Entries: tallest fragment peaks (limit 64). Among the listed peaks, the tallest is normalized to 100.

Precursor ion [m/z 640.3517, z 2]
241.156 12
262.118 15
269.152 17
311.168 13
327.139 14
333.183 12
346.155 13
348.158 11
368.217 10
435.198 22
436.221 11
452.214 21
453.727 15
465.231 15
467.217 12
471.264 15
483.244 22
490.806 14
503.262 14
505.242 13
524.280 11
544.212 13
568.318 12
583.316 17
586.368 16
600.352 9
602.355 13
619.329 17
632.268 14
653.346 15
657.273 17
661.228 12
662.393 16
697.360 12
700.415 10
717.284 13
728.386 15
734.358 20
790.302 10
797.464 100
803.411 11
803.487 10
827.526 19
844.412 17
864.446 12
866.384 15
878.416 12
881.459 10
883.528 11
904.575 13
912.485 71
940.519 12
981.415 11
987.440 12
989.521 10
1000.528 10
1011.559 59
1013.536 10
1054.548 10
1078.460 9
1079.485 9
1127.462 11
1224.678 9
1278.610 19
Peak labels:
* 586.368 = y5
* 700.415 = y6 +N
* 797.464 = y7 +P
* 912.485 = y8 +D
* 1011.559 = y9 +V
* 269.152 = b2 +(+26)-LE
* 368.217 = b3 +V
* 483.244 = b4 +D
* 465.231 = b4-H2O
* 241.156 = a2
* 524.280 = int. PNIQA
Candidate: (+26)-LEVDPNIQAVR (leaning, 80%) / another sequence or form (doubtful, 20%)
Observed mass: 1278.689 Da

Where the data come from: Sample organism: Mus musculus. The study asks how loss of the transmembrane protein TMEM232 causes immotile, malformed sperm and male infertility in mice. Sperm from caudal epididymides of three Tmem232 knockout and three wild-type adult mice were compared by TMT-labelled quantitative proteomics. The sample: material: sperm from caudal epididymis; time: 8 weeks old; multiplexed genotypes: Tmem232 knockout and wild type. The digestion used trypsin. Instrument used: timsTOF Pro. Note that fragments of known charge are reported as if singly charged.